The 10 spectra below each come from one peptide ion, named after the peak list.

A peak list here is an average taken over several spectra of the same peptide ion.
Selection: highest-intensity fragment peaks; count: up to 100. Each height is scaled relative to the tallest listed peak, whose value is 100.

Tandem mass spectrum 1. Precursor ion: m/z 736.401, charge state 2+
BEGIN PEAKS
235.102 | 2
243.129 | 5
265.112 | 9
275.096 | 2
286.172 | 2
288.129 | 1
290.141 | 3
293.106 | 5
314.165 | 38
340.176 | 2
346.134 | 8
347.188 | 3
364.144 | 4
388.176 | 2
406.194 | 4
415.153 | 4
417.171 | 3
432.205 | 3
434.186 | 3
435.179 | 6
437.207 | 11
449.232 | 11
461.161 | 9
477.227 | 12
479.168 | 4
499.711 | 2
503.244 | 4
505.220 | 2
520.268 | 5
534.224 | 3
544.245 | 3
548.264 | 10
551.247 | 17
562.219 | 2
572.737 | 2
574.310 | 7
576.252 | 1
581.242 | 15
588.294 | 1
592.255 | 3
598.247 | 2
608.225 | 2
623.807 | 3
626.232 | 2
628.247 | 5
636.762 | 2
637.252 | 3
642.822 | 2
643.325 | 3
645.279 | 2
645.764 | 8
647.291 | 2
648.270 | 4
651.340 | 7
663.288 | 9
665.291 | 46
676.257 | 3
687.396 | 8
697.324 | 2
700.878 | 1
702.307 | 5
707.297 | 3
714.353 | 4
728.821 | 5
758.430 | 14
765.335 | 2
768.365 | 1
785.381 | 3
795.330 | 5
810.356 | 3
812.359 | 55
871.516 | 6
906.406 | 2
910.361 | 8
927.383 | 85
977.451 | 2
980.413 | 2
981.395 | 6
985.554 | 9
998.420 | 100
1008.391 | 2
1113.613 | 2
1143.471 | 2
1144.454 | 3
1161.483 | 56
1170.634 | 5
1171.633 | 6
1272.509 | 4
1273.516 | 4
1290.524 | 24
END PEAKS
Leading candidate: AVMGQNLALNIAEK
Confidence: high
Stretches of unproven order: N10-I11, A12-K14
Fragment matches:
y3	347.188
y5	574.310
y12-NH3^2	642.822
y12-NH3^2 M+1	643.325
y12^2	651.340
y6	687.396
b7-NH3	697.324
y13^2	700.878
b7	714.353
y7	758.430
b8-NH3	768.365
b8	785.381
y8	871.516
y9	985.554
y10	1113.613
y11	1170.634
y11 M+1	1171.633

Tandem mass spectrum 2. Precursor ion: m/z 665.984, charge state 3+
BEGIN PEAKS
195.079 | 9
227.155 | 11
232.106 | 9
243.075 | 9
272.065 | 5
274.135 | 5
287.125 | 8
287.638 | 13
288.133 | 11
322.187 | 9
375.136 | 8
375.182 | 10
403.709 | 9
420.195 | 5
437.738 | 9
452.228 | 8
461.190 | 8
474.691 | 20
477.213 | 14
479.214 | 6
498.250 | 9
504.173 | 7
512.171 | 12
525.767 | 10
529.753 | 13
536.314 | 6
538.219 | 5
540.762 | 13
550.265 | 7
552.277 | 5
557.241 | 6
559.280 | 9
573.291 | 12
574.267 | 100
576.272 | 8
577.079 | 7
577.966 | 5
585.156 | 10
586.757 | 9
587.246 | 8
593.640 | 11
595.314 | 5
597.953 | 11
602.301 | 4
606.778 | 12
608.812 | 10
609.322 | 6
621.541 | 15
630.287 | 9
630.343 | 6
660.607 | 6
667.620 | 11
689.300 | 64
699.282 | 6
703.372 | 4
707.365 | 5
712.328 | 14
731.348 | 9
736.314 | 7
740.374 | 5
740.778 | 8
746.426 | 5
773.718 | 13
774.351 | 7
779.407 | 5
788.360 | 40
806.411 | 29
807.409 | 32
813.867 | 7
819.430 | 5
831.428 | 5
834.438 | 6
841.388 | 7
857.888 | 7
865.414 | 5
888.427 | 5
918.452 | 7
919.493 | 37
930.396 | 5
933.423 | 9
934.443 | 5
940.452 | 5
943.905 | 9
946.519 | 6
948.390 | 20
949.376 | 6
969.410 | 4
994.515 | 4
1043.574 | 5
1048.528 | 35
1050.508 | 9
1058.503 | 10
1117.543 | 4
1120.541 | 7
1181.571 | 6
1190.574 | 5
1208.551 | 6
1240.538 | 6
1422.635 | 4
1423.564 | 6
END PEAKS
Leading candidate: ALLEHGNALEC[+57.0215]VDPGMGGR
Confidence: high
Stretches of unproven order: A1-A8, M16-R19
Fragment matches:
y6^2	287.638
b8^2	403.709
y4	420.195
y9^2	474.691
y5	477.213
int(EC[+57.0215]VD)	504.173
y6-NH3	557.241
y6	574.267
y11-H2O^2	586.757
y11-NH3^2	587.246
y7	689.300
y8	788.360
b8	806.411
b9	919.493
y9-H2O	930.396
y9	948.390
b10	1048.528
b11-H2O	1190.574
b11	1208.551
b13	1422.635

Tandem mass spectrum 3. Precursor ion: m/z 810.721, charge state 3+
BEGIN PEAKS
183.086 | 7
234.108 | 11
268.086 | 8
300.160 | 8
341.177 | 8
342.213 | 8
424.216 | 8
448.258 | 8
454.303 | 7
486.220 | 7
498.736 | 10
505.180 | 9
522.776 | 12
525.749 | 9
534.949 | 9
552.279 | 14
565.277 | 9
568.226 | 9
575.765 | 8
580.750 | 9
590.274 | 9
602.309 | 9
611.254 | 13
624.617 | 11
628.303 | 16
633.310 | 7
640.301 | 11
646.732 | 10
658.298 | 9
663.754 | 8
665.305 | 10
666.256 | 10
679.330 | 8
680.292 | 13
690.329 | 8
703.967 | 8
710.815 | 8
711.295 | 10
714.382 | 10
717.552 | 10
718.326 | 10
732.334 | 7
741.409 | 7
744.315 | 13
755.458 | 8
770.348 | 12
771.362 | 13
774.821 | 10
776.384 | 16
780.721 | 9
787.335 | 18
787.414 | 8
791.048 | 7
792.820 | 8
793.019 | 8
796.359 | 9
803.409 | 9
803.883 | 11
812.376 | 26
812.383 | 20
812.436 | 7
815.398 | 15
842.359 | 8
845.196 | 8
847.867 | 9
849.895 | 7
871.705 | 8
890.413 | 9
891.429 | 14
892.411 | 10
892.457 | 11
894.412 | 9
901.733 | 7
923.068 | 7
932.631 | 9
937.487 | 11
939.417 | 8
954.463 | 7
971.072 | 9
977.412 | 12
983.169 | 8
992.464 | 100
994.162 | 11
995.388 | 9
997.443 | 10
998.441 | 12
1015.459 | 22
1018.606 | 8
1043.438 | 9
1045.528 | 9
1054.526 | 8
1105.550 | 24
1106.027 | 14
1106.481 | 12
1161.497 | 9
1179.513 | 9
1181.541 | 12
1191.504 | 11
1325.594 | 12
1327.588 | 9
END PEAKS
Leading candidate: AQGLETVDNSYFITDDNVGMLK
Confidence: high
Stretches of unproven order: A1-S10, Y11-F12, D16-V18, G19-K22
Fragment matches:
int(YFI)	424.216
y4	448.258
y7	776.384
y8	891.429
y9	992.464
b10-H2O	997.443
b10-NH3	998.441
b10	1015.459
y10	1105.550
b11-NH3	1161.497
b12	1325.594

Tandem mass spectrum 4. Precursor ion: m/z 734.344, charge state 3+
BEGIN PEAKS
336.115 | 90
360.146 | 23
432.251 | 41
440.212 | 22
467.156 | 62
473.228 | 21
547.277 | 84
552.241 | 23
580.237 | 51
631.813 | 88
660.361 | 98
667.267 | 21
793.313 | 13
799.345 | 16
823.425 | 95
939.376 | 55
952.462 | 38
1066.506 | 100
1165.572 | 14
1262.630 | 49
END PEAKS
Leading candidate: DGYMISSGQPVNEYIDSAVR
Confidence: very high
Stretches of unproven order: D1-Y3, S7-Q9, S17-R20
Fragment matches:
b3	336.115
int(SSGQ)	360.146
y4	432.251
int(PVNE)	440.212
b4	467.156
y5	547.277
a5	552.241
b5	580.237
y11^2	631.813
y6	660.361
b6	667.267
b8-H2O	793.313
y7	823.425
b9	939.376
y8	952.462
y9	1066.506
y10	1165.572
y11	1262.630

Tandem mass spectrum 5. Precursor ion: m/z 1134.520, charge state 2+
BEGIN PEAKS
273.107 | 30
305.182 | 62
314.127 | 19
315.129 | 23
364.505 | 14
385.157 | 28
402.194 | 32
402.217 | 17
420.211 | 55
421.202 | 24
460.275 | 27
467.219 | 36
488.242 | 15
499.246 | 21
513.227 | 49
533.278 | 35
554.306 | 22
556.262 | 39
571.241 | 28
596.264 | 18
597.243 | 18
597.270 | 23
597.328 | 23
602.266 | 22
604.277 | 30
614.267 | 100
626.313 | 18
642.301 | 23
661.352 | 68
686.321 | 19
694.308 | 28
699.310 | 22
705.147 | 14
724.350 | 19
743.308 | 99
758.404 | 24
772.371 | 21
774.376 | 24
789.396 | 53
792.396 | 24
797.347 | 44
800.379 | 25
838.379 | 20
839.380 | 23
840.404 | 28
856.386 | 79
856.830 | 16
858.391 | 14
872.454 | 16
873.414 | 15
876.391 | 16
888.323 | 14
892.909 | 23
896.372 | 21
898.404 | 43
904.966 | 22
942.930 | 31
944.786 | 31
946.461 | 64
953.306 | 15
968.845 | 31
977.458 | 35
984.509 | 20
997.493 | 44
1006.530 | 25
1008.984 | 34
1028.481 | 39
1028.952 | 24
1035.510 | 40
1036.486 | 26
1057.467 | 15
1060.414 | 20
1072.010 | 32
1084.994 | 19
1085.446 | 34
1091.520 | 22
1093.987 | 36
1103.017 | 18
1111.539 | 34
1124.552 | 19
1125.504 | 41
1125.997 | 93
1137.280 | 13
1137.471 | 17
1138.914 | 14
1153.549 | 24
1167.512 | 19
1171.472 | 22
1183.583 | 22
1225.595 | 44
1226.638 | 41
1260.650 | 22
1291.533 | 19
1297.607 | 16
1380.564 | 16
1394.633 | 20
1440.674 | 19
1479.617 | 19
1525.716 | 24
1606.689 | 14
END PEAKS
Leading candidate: DPTAQTEIDN[+0.9840]FM[+15.9949]VQQLDGTK
Confidence: high
Stretches of unproven order: D1-P2, N10-F11, G18-K20
Fragment matches:
y3	305.182
b3	314.127
b4	385.157
y4-H2O	402.194
y4	420.211
int(PTAQT)	499.246
b5	513.227
y5	533.278
b6-H2O	596.264
b6-NH3	597.243
b6	614.267
y6	661.352
b7	743.308
y7-NH3	772.371
y7	789.396
b8-H2O	838.379
b8-NH3	839.380
b8	856.386
y18^2	1028.481
y9	1035.510
prec-H2O^2	1125.504
prec-NH3^2	1125.997
y11	1297.607
b12	1380.564
y12-H2O	1394.633
b13	1479.617
y13	1525.716

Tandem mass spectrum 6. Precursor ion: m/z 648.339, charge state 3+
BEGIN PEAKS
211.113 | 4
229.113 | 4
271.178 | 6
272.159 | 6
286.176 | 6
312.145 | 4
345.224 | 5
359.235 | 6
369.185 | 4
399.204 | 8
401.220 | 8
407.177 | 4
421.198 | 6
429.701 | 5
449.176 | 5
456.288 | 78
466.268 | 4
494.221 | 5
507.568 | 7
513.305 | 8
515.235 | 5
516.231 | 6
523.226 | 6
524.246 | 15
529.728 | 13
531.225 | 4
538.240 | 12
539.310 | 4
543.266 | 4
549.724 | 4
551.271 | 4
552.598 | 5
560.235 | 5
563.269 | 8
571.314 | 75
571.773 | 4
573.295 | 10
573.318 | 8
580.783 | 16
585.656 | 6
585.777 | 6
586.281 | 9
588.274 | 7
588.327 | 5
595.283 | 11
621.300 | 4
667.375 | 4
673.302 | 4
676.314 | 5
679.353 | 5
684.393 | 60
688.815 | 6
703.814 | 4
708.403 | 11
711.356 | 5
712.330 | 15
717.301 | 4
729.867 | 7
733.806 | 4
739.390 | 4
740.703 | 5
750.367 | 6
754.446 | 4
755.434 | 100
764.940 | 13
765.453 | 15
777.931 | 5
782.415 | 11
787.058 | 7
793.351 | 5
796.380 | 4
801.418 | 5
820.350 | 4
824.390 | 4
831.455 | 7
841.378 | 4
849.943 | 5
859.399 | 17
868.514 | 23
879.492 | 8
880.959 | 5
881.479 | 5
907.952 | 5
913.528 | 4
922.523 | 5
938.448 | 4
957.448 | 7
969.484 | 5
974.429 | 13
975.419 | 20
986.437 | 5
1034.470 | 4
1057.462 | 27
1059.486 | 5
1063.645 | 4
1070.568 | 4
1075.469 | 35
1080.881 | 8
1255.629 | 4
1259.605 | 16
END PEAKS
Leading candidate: AFAHPSTFDTLALDPALR
Confidence: very high
Stretches of unproven order: A1-P5, S6-T7, A16-R18
Fragment matches:
int(LD)	229.113
y2-NH3	271.178
int(TLA)	286.176
y3	359.235
b8-H2O^2	421.198
y4	456.288
b5	524.246
b10^2	538.240
y5	571.314
b11-H2O^2	585.777
b12-H2O^2	621.300
y6-NH3	667.375
y6	684.393
b7	712.330
y7	755.434
b8-H2O	841.378
b8	859.399
y8	868.514
b9	974.429
b10-H2O	1057.462
b10	1075.469
b12	1259.605

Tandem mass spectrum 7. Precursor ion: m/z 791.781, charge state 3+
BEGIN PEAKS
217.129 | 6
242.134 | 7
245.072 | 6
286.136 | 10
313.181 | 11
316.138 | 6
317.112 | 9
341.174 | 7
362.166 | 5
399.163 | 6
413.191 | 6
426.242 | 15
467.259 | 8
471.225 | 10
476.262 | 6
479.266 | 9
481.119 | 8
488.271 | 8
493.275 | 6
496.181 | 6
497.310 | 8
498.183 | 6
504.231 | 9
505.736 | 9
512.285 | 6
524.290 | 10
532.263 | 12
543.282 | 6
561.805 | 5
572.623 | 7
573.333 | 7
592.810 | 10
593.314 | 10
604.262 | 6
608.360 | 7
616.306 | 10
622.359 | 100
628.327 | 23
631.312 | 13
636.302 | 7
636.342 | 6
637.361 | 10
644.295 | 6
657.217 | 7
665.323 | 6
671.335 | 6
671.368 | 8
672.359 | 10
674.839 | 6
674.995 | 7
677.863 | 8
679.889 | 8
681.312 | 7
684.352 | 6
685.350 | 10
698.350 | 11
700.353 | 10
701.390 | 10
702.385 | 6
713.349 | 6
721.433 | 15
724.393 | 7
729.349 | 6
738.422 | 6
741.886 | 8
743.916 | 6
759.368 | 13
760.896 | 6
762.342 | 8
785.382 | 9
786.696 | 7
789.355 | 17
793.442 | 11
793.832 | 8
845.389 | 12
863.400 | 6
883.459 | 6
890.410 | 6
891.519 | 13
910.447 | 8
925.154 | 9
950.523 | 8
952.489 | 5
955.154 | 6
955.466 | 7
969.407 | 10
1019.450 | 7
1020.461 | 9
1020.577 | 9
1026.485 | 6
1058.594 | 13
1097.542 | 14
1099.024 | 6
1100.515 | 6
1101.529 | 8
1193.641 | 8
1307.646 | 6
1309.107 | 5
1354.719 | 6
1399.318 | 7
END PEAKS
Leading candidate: ALQFLQSVEPAAVQVAVPVPPGR
Confidence: high
Stretches of unproven order: A1-Q3, F4-L5, E9-V13, V15-A16, P18-V19, P20-R23
Fragment matches:
b3	313.181
int(SVEP)	413.191
y4	426.242
int(PAAVQ)	467.259
b5	573.333
y6	622.359
b6-NH3	684.352
b6	701.390
b6 M+1	702.385
y7	721.433
y15^2	743.916
y16^2	793.442
y9	891.519
b13	1354.719

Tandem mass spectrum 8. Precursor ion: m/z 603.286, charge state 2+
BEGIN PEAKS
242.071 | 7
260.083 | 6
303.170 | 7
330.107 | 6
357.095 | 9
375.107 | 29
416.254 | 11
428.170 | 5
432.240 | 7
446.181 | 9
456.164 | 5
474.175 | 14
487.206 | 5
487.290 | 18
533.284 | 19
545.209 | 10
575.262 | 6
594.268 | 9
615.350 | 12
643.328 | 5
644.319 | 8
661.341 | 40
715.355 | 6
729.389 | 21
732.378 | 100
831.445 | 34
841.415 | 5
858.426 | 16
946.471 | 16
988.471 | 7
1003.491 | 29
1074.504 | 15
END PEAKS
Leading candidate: DSGDVAQTDAVK
Confidence: very high
Stretches of unproven order: D1-S2, D9-K12
Fragment matches:
b3-H2O	242.071
b3	260.083
b4-H2O	357.095
b4	375.107
y4	432.240
a5	446.181
b5-H2O	456.164
b5	474.175
y5	533.284
b6	545.209
prec-H2O^2	594.268
y6-H2O	643.328
y6-NH3	644.319
y6	661.341
y7-NH3	715.355
y7	732.378
y8	831.445
y9	946.471
y10	1003.491

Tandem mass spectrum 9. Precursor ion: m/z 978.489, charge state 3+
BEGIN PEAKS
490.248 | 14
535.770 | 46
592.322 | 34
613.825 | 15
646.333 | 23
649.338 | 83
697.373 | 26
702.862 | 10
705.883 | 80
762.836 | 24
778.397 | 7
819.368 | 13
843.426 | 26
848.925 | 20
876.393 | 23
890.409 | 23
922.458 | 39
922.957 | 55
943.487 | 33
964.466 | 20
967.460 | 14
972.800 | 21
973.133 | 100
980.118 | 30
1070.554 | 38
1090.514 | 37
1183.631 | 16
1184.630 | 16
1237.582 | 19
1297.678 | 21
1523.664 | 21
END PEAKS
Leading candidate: AVANKPDFVQLNIN[+0.9840]GNFISDEGVDEVK
Confidence: high
Alternatives: AVANKPDFVQLNINGN[+0.9840]FISDEGVDEVK - very low
The doubt is over which residue is modified.
Stretches of unproven order: A1-F8, V9-Q10, N14-N16, I18-S19, D20-E21, G22-V23, D24-K27
Fragment matches for the leading candidate:
y4	490.248
b11^2	592.322
y6	646.333
b12^2	649.338
b13-NH3^2	697.373
b13^2	705.883
b8	843.426
b16^2	848.925
y8	890.409
b17^2	922.458
b17^2 M+1	922.957
prec-NH3^3	972.800
b10	1070.554
y10	1090.514
b11	1183.631
b11 M+1	1184.630
y11	1237.582
b12	1297.678
y14	1523.664

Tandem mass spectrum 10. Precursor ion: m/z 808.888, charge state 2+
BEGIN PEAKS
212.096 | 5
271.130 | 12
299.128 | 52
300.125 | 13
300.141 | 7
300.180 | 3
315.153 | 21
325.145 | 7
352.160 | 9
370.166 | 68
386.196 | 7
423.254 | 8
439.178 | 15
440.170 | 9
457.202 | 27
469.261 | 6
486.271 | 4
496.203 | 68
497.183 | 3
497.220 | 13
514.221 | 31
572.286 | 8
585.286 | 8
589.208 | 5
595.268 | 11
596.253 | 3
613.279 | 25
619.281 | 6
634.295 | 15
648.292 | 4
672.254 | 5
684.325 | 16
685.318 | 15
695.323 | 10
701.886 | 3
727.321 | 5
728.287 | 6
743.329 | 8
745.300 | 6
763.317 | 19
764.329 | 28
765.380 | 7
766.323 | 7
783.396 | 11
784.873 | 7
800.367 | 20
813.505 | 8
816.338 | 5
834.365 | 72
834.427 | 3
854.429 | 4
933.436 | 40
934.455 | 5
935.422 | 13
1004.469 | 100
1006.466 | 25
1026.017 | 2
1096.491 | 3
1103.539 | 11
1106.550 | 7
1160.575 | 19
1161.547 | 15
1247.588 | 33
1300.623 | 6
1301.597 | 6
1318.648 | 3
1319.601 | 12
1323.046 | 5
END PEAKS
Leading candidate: [+42.0106]-ANAASGVAVAEEC[+57.0215]VAR
Confidence: very high
Stretches of unproven order: A1-N2, E12-R16
Fragment matches:
a3	271.130
b3	299.128
b4-H2O	352.160
b4	370.166
b5-H2O	439.178
b5-NH3	440.170
b5	457.202
b6-H2O	496.203
b6-NH3	497.183
b6	514.221
y11-NH3^2	572.286
a7	585.286
b7-H2O	595.268
b7-NH3	596.253
b7	613.279
y5	634.295
b8	684.325
y14^2	695.323
y15-H2O^2	743.329
y6-H2O	745.300
y6	763.317
b9-H2O	765.380
b9	783.396
prec-NH3^2	800.367
y7-H2O	816.338
y7	834.365
b10	854.429
y8	933.436
y8 M+1	934.455
y9	1004.469
y10	1103.539
y11	1160.575
y12	1247.588
y13-H2O	1300.623
y13-NH3	1301.597
y13	1318.648

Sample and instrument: Sample origin: Zea mays. Fragmented by CID.